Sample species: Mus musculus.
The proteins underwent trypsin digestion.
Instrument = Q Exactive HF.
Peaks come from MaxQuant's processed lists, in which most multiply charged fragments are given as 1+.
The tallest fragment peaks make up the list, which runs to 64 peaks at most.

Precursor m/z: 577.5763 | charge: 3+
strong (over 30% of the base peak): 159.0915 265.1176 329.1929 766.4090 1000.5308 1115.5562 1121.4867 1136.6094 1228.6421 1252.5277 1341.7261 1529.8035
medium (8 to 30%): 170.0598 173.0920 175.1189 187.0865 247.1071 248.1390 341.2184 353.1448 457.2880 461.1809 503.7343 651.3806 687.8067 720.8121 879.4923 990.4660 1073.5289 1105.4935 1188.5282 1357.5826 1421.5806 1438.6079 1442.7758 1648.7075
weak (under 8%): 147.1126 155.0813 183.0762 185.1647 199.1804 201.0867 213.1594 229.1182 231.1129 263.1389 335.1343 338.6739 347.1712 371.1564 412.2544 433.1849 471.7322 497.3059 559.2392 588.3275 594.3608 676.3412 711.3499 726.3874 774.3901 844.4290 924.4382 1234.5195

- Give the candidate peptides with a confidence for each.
  EYWM(ox)DSEGEMKPGR
How sure: almost certain, 98%

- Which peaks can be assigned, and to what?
  159.0915 -> imm. W, 175.1189 -> y1, 265.1176 -> a2, 329.1929 -> y3, 457.2880 -> y4, 461.1809 -> b3-H2O, 588.3275 -> y5, 774.3901 -> y7, 990.4660 -> y9, 1105.4935 -> y10, 1188.5282 -> y11-CH4SO, 1234.5195 -> y11-H2O, 1252.5277 -> y11, 1421.5806 -> y12-NH3, 1438.6079 -> y12

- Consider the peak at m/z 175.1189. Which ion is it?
  The peak at m/z 175.1189 is the ion y1, which here means the last residue (R), charge 1+.